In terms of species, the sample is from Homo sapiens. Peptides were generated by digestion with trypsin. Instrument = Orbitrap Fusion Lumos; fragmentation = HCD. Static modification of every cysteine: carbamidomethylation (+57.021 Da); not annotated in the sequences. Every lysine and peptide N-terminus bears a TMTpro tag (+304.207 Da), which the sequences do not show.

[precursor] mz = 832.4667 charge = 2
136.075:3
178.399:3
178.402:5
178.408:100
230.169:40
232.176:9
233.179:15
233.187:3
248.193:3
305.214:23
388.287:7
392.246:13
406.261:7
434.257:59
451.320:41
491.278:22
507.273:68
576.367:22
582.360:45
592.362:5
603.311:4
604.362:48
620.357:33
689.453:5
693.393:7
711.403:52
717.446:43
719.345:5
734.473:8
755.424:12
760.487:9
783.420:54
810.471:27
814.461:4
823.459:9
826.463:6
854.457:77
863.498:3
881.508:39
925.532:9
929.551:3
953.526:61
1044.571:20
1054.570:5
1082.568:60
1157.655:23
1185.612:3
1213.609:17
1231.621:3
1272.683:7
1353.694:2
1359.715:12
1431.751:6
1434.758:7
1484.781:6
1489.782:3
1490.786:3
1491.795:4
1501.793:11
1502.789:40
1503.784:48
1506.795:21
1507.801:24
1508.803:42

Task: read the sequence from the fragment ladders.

With m/z 832.4667 and charge 2+, the precursor has a neutral mass of 1662.919 Da.

We read the y series from the C-terminus, starting from water plus a proton (19.018):
y1 451.320: +432.302 = K(+304.21)
y2 582.360: +131.040 = M
y3 711.403: +129.043 = E
y4 810.471: +99.068 = V
y5 881.508: +71.037 = A
y6 1044.571: +163.063 = Y
y7 1157.655: +113.084 = L/I
y8 1272.683: +115.028 = D
Interval from the last y ion to the full peptide (MH+): 391.24 = S with the terminal +304.21

The b series goes from the N-terminus, and its starting value is a proton (1.007):
b1 392.246: +391.239 = S with the terminal +304.21
b2 507.273: +115.027 = D
b3 620.357: +113.084 = L/I
b4 783.420: +163.063 = Y
b5 854.457: +71.037 = A
b6 953.526: +99.069 = V
b7 1082.568: +129.042 = E
b8 1213.609: +131.041 = M
Between the last b ion and the whole peptide (MH+ - H2O): 432.31 = K(+304.21)

The match is the peptide SDLYAVEMK. Its calculated mass is 1662.915 Da. The mass differences alone cannot distinguish L from I.

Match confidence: 0.99
Peaks accounted for: 854.457 b5+, 507.273 b2+, 953.526 b6+, 1082.568 b7+, 783.420 b4+, 711.403 y3+, 582.360 y2+, 451.320 y1+, 881.508 y5+, 620.357 b3+, 810.471 y4+, 1157.655 y7+, 305.214 tag ion, 1044.571 y6+, 1213.609 b8+, 392.246 b1+, 755.424 a4+, 925.532 a6+, 823.459 p-H2O++, 1272.683 y8+, 693.393 y3-H2O+, 826.463 a5+, 592.362 a3+, 1054.570 a7+, 863.498 y5-H2O+, 1185.612 a8+, 136.075 immonium Y